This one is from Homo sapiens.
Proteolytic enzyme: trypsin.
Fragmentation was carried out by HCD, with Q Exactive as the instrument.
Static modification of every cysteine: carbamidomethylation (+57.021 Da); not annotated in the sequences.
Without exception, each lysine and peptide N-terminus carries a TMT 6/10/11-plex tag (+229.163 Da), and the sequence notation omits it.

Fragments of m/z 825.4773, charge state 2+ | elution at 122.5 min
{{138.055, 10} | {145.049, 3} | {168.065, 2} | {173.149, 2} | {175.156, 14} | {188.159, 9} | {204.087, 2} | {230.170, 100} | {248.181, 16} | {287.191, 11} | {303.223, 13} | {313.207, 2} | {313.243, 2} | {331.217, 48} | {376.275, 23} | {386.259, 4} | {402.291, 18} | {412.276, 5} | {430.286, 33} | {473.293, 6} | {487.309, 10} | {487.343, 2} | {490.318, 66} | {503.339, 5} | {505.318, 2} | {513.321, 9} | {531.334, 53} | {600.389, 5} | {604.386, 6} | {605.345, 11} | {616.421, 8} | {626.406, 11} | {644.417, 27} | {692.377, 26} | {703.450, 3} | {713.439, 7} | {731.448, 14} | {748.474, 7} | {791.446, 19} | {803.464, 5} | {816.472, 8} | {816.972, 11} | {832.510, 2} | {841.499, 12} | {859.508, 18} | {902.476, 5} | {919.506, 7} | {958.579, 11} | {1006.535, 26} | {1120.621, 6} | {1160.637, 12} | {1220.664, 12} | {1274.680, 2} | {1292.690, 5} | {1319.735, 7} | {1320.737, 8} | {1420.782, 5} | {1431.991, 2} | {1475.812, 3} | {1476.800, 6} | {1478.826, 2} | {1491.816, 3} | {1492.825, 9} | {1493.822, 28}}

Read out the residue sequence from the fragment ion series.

Precursor record: m/z 825.4773 | charge 2+ | neutral mass 1648.940 Da.

Beginning at water plus a proton (19.018), read the y ions from the C-terminus:
y1 376.275: +357.257 = K(+229.16)
y2 490.318: +114.043 = N
y3 605.345: +115.027 = D
y4 692.377: +87.032 = S
y5 791.446: +99.069 = V
y6 919.506: +128.060 = Q
y7 1006.535: +87.029 = S
y9 1220.664: +214.129 = a gap consistent with L/I + T
y10 1319.735: +99.071 = V
Step from the final y ion to the whole peptide (MH+): 330.21 = T with the terminal +229.16

b-ion ladder, read starting at the N-terminus, from a single proton (1.007):
b1 331.217: +330.210 = T with the terminal +229.16
b2 430.286: +99.069 = V
b3 531.334: +101.048 = T
b4 644.417: +113.083 = L/I
b5 731.448: +87.031 = S
b6 859.508: +128.060 = Q
b7 958.579: +99.071 = V
b9 1160.637: +202.058 = a gap consistent with A + M, or D + S
b10 1274.680: +114.043 = N
(MH+ - H2O) less the final b ion: 357.26 = K(+229.16)

Spectrum assigned to TVTISQVSDNK (calc. 1648.940 Da). The steps do not tell L from I, so the letters chosen there are not shown by the ladders.

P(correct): 99%
Fragment matches: 230.170: tag ion, 303.223: a1, 331.217: b1, 376.275: y1, 402.291: a2, 412.276: b2-H2O, 430.286: b2, 473.293: y2-NH3, 490.318: y2, 503.339: a3, 513.321: b3-H2O, 531.334: b3, 605.345: y3, 616.421: a4, 626.406: b4-H2O, 644.417: b4, 692.377: y4, 703.450: a5, 713.439: b5-H2O, 731.448: b5, 791.446: y5, 816.472: p-H2O^2, 816.972: p-H2O^2+i, 841.499: b6-H2O, 859.508: b6, 902.476: y6-NH3, 919.506: y6, 958.579: b7, 1006.535: y7, 1160.637: b9, 1220.664: y9, 1274.680: b10, 1319.735: y10, 1320.737: y10+i